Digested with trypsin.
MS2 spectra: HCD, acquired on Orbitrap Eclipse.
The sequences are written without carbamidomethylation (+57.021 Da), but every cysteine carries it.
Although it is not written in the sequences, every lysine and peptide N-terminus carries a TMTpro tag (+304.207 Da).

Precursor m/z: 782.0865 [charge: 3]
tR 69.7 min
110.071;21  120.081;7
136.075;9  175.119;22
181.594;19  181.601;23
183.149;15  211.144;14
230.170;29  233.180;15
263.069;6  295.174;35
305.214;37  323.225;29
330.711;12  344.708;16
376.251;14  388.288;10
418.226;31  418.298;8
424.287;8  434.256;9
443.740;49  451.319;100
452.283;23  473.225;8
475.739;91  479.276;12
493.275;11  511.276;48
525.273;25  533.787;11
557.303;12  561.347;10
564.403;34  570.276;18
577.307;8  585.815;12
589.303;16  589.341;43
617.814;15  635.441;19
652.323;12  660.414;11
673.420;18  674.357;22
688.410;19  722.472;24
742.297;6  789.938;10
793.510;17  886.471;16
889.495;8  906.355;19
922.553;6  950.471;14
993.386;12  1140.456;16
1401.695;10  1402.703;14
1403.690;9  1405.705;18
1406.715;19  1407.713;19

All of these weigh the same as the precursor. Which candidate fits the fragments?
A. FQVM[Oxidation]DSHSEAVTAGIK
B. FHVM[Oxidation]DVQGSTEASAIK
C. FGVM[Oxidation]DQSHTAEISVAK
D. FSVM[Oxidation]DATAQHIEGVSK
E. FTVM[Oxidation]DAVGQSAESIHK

B

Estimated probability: 99%
Peak labels: 451.319: y1; 564.403: y2; 635.441: y3; 722.472: y4; 793.510: y5; 922.553: y6; 452.283: b1; 589.341: b2; 295.174: b2++; 688.410: b3; 344.708: b3++; 418.226: b4++; 950.471: b5; 475.739: b5++; 525.273: b6++; 589.303: b7++; 617.814: b8++; 886.471: b5-CH4SO; 652.323: b9-H2O++; 424.287: a1; 561.347: a2; 660.414: a3; 263.069: internal-M[Oxidation]D; 110.071: imm H; 120.081: imm F; 305.214: cleaved tag